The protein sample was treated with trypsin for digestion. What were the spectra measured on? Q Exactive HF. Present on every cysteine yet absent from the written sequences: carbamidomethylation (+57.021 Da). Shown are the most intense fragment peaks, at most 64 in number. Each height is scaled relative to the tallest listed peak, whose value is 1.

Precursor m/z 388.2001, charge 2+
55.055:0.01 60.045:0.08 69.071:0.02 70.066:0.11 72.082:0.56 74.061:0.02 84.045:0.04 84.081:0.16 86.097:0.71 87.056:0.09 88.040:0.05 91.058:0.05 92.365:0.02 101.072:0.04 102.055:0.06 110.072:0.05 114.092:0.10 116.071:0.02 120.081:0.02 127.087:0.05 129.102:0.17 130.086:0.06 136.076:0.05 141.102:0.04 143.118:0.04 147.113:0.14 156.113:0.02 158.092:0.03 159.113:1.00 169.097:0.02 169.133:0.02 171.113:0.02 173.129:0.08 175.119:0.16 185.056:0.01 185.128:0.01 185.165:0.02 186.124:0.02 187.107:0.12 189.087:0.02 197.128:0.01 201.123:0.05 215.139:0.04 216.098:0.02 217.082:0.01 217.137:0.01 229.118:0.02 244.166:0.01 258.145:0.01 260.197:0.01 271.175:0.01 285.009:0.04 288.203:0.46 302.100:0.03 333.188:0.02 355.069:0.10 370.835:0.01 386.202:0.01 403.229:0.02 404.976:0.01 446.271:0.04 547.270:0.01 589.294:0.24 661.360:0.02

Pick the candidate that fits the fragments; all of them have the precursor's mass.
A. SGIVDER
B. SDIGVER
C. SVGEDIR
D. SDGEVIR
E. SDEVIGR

C
In terms of matched b and y ions, the counts are 2 for A, 2 for B, 5 for C, 2 for D and 1 for E.

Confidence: high, 85%
Ions assigned: a2 at 159.113, imm L/I at 86.097, imm V at 72.082, y2 at 288.203, y5 at 589.294, y1 at 175.119, b2 at 187.107, a1 at 60.045, imm E at 102.055, imm D at 88.040, DI-CO internal at 201.123, imm E-H2O at 84.045, GED internal at 302.100, y1-NH3 at 158.092, b2-H2O at 169.097, y3 at 403.229, DI internal at 229.118, y3-NH3 at 386.202, y2-NH3 at 271.175